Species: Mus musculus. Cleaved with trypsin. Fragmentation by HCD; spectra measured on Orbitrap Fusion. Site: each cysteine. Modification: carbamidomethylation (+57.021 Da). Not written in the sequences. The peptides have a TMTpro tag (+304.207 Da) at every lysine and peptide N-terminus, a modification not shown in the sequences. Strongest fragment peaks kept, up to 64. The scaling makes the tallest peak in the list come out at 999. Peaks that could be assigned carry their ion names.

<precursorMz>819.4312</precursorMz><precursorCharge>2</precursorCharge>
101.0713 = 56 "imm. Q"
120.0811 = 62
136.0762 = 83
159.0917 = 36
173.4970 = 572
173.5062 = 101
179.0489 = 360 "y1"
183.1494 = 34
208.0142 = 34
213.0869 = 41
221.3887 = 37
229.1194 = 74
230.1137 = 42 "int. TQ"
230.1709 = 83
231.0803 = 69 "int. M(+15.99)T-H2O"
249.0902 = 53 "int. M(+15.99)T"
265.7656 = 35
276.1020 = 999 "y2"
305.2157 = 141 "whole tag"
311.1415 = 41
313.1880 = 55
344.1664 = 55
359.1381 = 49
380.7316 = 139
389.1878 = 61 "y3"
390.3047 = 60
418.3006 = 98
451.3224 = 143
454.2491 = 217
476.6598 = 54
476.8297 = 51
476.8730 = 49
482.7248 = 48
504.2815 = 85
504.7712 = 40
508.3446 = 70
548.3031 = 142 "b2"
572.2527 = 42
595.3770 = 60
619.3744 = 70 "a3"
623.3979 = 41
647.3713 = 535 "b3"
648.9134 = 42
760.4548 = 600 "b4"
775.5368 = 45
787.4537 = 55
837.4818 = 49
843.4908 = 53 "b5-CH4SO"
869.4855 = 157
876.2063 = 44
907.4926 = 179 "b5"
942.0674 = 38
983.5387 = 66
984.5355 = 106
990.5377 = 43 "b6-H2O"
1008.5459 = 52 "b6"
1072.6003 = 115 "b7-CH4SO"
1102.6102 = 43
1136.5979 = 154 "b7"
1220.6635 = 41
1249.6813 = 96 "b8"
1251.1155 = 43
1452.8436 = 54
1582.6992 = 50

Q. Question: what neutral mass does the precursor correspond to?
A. 1636.848 Da, from (m/z − 1.00728) × 2.

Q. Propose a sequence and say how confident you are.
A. ENVIM(+15.99)TQILPC - near certain, 99%

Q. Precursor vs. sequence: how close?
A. The theoretical value, m/z 819.4317, yields a relative error of -0.6 ppm.